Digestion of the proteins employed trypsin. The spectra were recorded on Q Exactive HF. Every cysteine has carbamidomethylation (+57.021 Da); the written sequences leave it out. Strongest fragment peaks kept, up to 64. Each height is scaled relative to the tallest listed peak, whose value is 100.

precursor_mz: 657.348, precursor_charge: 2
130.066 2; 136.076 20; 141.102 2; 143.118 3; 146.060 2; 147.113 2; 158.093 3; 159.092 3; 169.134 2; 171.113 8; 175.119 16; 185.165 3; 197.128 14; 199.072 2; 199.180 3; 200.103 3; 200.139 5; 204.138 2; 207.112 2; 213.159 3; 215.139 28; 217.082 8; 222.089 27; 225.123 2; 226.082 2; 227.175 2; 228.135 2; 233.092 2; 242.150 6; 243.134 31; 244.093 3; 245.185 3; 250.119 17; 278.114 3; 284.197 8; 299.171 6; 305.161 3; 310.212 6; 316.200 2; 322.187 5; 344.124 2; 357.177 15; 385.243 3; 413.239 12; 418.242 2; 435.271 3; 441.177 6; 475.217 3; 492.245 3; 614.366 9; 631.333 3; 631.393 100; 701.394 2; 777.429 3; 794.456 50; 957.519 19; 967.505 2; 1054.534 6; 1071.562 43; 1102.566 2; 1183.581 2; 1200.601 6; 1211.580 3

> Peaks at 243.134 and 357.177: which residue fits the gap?
The match is asparagine (N): gap 114.043, residue mass 114.043.

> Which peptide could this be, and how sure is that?
#1 LENYYPVLFR	0.99

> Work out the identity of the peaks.
175.12  y1
322.19  y2
435.27  y3
631.39  y5
316.20  y5^2+
794.46  y6
957.52  y7
1071.56  y8
1200.60  y9
243.13  b2
357.18  b3
158.09  y1-NH3
305.16  y2-NH3
418.24  y3-NH3
614.37  y5-NH3
777.43  y6-NH3
1054.53  y8-NH3
1183.58  y9-NH3
225.12  b2-H2O
215.14  a2
169.13  int PV-CO
185.17  int VL-CO
197.13  int PV
213.16  int VL
226.08  int EN-H2O
244.09  int EN
250.12  int NY-CO
278.11  int NY
310.21  int PVL
441.18  int NYY
136.08  immonium Y